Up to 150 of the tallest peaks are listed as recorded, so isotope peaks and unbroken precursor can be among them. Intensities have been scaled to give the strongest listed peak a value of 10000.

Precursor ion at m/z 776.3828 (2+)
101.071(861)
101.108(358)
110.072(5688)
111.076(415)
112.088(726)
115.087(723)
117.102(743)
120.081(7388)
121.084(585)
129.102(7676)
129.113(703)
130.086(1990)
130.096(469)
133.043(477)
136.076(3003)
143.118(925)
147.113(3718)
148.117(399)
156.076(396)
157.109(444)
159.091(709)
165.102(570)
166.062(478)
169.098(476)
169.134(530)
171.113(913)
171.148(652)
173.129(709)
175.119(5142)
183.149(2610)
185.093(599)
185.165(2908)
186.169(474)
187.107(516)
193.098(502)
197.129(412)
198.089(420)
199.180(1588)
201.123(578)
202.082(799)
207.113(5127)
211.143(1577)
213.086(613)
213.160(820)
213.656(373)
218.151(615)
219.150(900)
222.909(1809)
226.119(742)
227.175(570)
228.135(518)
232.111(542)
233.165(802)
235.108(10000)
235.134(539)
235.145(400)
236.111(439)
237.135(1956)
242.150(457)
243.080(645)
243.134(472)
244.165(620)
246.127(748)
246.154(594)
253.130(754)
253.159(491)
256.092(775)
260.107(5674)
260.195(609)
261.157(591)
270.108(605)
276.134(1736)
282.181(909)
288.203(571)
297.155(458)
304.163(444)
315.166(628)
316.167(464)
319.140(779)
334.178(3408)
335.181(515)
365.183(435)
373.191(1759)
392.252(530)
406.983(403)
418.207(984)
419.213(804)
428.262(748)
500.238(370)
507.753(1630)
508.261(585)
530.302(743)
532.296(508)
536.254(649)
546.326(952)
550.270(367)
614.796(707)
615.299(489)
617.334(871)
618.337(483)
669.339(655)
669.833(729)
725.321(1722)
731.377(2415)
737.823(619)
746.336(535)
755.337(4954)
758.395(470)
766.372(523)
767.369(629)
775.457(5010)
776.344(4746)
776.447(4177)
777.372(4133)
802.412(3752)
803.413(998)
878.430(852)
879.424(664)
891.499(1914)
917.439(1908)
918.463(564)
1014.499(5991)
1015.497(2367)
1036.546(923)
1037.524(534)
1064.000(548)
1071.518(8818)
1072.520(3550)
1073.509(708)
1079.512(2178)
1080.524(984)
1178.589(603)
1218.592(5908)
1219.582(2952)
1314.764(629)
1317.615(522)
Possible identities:
* AYVFGPDANSGQVAR: very strong
Chemical formula: C68H102N20O22
Organism: Homo sapiens
Neutral mass: 1550.751 Da
What each peak is:
| m/z | ion |
|---|---|
| 175.119 | y1 +R |
| 246.154 | y2 +A |
| 530.302 | y5 +GQV |
| 617.334 | y6 +S |
| 731.377 | y7 +N |
| 802.412 | y8 +A |
| 917.439 | y9 +D |
| 1014.499 | y10 +P |
| 507.753 | y10++ |
| 1071.518 | y11 +G |
| 536.254 | y11++ |
| 1218.592 | y12 +F |
| 235.108 | b2 +AY |
| 334.178 | b3 +V |
| 157.109 | y1-H2O |
| 207.113 | a2 |
| 767.369 | p-H2O++ |
| 143.118 | int. VA-CO |
| 171.113 | int. VA |
| 185.093 | int. PD-CO |
| 202.082 | int. NS |
| 213.086 | int. PD |
| 228.135 | int. QV |
| 270.108 | int. GPD |
| 304.163 | int. VFG |
| 101.071 | Imm-Q |
| 112.088 | Imm-R-NH3 |
| 120.081 | Imm-F |
| 129.113 | Imm-R |
| 136.076 | Imm-Y |
| 121.084 | Imm-F iso1 |
| 236.111 | b2 iso1 |
| 335.181 | b3 iso1 |
| 618.337 | y6 iso1 |
| 803.413 | y8 iso1 |
| 1015.497 | y10 iso1 |
| 1072.520 | y11 iso1 |

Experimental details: Sample: Homo sapiens. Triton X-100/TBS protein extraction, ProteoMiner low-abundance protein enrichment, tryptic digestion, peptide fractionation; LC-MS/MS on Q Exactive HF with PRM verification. Conditions of this sample: material: liver tissue; method: LC-MS/MS, Q Exactive HF. These are HCD spectra.